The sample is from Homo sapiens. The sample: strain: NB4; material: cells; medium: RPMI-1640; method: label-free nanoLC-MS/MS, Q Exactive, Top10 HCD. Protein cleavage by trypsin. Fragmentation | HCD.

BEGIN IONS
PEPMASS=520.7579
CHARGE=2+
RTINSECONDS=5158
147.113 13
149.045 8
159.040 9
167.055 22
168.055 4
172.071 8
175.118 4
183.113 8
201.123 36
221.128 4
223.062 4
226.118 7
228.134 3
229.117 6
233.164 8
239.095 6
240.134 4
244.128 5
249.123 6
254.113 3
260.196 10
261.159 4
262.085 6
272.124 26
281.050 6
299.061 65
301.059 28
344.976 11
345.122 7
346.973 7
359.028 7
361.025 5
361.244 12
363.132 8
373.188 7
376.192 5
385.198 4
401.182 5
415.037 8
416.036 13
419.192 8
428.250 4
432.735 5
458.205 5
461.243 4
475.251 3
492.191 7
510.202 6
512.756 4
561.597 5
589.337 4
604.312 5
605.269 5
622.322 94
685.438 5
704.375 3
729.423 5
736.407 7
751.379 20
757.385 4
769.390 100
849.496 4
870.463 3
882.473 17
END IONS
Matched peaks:
147.113 y1
159.040 b1
221.128 int. FT-28
233.164 int. LF-28
244.128 a2
249.123 int. FT
254.113 b2-18
260.196 y2
261.159 int. LF
262.085 int. TC[Carbamidomethyl]
272.124 b2
345.122 int. TC[Carbamidomethyl]T-18
361.244 y3
363.132 int. TC[Carbamidomethyl]T
376.192 y6-18^2
385.198 y6^2
401.182 b3-18
419.192 b3
432.735 y7-18^2
510.202 int. FTC[Carbamidomethyl]T
604.312 y5-18
622.322 y5
751.379 y6-18
769.390 y6
882.473 y7
Peptide: [Carbamyl]-DLFTC[Carbamidomethyl]TIK [almost certain]
Elemental formula: C45H73N11O15S
Theoretical neutral mass: 1039.5008 Da
Intensity explained: 53%
Protein: Cullin-associated NEDD8-dissociated protein 1 (CAND1, Q86VP6)
Protein's organism: Homo sapiens
Observed mass: 1039.501 Da
Order not shown by the fragments: T4-C5